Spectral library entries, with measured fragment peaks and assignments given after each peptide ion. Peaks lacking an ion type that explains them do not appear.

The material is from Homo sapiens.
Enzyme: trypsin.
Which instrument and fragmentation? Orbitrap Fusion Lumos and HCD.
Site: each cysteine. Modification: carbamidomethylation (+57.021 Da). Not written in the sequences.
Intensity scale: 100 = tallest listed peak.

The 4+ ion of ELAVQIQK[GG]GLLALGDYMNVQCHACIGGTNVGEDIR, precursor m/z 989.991
175.118; 6.6 <y1> | 215.139; 18.5 <a2> | 243.134; 16.5 <b2> | 288.203; 31.3 <y2> | 296.161; 13.2 <b3-H2O> |
314.171; 30.0 <b3> | 395.231; 8.0 <b4-H2O> | 413.242; 18.0 <b4> | 541.299; 20.8 <b5> | 589.298; 16.5 <y5> |
636.374; 9.1 <b6-H2O> | 654.390; 23.6 <b6> | 689.911; 10.3 <b12²⁺> | 782.451; 8.6 <b7> | 829.867; 7.3 <y15²⁺> |
885.396; 12.4 <y16-NH3²⁺> | 893.905; 9.8 <y16²⁺> | 960.478; 10.3 <y9> | 1000.463; 24.0 <y18²⁺> | 1017.499; 36.1 <y10> |
1065.976; 23.0 <y19²⁺> | 1130.580; 12.0 <y11> | 1147.512; 24.0 <y20²⁺> | 1205.024; 26.8 <y21²⁺> | 1225.029; 25.7 <y22-NH3²⁺> |
1233.535; 100.0 <y22²⁺> | 1290.072; 46.9 <y23²⁺> | 1325.597; 38.5 <y24²⁺>
Confidence in the match: 99%

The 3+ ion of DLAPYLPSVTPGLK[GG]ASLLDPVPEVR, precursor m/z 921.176
201.123; 24.8 <a2> | 229.118; 31.0 <b2> | 233.128; 16.6 <int PY-CO> | 261.123; 51.3 <int PY> | 300.157; 11.5 <b3> |
374.208; 33.9 <int PYL> | 500.283; 23.7 <y4> | 510.307; 7.7 <y9-H2O²⁺> | 560.263; 8.1 <b5> | 668.375; 8.7 <int PGLK[GG]AS> |
673.357; 14.4 <b6> | 696.405; 93.6 <y6> | 811.430; 26.0 <y7> | 852.988; 28.1 <y15²⁺> | 853.487; 32.3 <y15²⁺ isotope> |
903.516; 12.1 <y16²⁺> | 924.516; 15.3 <y8> | 1036.580; 9.2 <y19-NH3²⁺> | 1045.089; 71.7 <y19²⁺> | 1045.588; 100.0 <y19²⁺ isotope> |
1124.629; 11.5 <y10> | 1125.625; 13.2 <y10 isotope> | 1195.676; 22.7 <y11> | 1231.677; 14.8 <y22²⁺> | 1704.969; 30.5 <y15>
Confidence in the match: 99%

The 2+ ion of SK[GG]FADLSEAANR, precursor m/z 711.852
330.177; 14.3 <b2> | 360.200; 4.3 <y3> | 431.238; 7.9 <y4> | 477.246; 11.1 <b3> | 548.281; 5.7 <b4> |
560.279; 5.6 <y5> | 647.313; 24.4 <y6> | 760.395; 21.8 <y7> | 875.423; 30.4 <y8> | 946.460; 50.5 <y9> |
1093.528; 100.0 <y10>
Confidence in the match: 99%